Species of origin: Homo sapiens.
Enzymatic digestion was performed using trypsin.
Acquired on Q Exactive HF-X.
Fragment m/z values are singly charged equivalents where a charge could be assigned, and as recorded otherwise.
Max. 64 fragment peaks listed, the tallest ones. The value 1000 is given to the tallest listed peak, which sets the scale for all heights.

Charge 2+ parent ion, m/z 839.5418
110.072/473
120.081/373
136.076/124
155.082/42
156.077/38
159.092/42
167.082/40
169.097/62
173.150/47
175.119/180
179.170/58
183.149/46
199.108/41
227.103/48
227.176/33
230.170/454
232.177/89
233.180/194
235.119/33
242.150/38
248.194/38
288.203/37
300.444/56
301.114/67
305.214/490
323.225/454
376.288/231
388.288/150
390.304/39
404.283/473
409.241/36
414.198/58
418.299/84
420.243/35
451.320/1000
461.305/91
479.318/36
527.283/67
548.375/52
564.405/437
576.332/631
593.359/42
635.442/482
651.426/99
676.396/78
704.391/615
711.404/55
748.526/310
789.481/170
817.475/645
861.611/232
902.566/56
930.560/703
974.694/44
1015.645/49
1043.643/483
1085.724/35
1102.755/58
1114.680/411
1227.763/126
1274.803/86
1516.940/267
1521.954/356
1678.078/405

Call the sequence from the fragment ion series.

The precursor ion (m/z 839.5418, charge 2+) has a neutral mass of 1677.069 Da.

With water plus a proton (19.018) as the starting point, the y ladder from the C-terminus reads:
y1 451.320: +432.302 = K(+304.21)
y2 564.405: +113.085 = L/I
y3 635.442: +71.037 = A
y4 748.526: +113.084 = L/I
y5 861.611: +113.085 = L/I
y6 974.694: +113.083 = L/I
y7 1102.755: +128.061 = Q
y9 1274.803: +172.048 = a gap that could be D + G
The gap from the last y ion to the whole peptide (MH+) is 403.27, which corresponds to V with the terminal +304.21

b ions: N-terminus first, starting mass one proton (1.007):
b1 404.283: +403.276 = V with the terminal +304.21
b2 461.305: +57.022 = G
b3 576.332: +115.027 = D
b4 704.391: +128.059 = Q
b5 817.475: +113.084 = L/I
b6 930.560: +113.085 = L/I
b7 1043.643: +113.083 = L/I
b8 1114.680: +71.037 = A
b9 1227.763: +113.083 = L/I
Gap from the last b ion to MH+ - H2O: 432.30 = K(+304.21)

The peptide assignment is [TMTpro]-VGDQILLAIK[TMTpro], for which the calculated mass is 1677.069 Da. The steps do not tell L from I, so the letters chosen there are not shown by the ladders.

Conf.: near certain, 99%
Fragment assignments:
int. IL	227.18
int. QI	242.15
int. GDQ	301.11
tag ion	305.21
a1	376.29
b1	404.28
int. GDQI	414.20
y1	451.32
b2	461.31
y2	564.41
b3	576.33
y3	635.44
a4	676.40
b4	704.39
y4	748.53
a5	789.48
b5	817.48
y5	861.61
a6	902.57
b6	930.56
y6	974.69
a7	1015.65
b7	1043.64
y7-NH3	1085.72
y7	1102.76
b8	1114.68
b9	1227.76
y9	1274.80
precursor	1678.08